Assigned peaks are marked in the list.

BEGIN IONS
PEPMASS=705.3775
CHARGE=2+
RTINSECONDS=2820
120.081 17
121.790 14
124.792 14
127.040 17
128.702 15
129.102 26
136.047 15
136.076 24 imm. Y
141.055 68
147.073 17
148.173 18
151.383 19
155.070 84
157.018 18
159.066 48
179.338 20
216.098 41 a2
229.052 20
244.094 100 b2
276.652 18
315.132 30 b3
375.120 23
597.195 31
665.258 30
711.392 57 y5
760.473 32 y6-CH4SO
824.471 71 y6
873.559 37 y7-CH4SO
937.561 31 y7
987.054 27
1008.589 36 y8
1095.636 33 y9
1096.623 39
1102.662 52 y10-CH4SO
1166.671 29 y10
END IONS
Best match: NEASALLYLLM(+15.99)R
Conf.: very strong
PTMs: oxidation on M11
Formula: C62H104N16O19S
Theoretical neutral mass: 1408.7384 Da
Precursor mass error: +1.4 ppm
Intensity explained: 49%
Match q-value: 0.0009
Species: Homo sapiens
Observed mass: 1408.740 Da

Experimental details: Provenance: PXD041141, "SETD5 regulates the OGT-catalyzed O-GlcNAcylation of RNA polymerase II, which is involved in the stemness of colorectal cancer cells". The sample originates from Homo sapiens. The sample: strain: HEK293T; material: cells, anti-FLAG immunoprecipitate (SETD5 gel band); genotype: Flag-SETD5 and OGT overexpression; treatment: Thiamet-G (OGA inhibitor); extract: anti-FLAG immunoprecipitation, in-gel tryptic digest. Digestion of the proteins employed trypsin. Instrument = Orbitrap Fusion Lumos; fragmentation = HCD.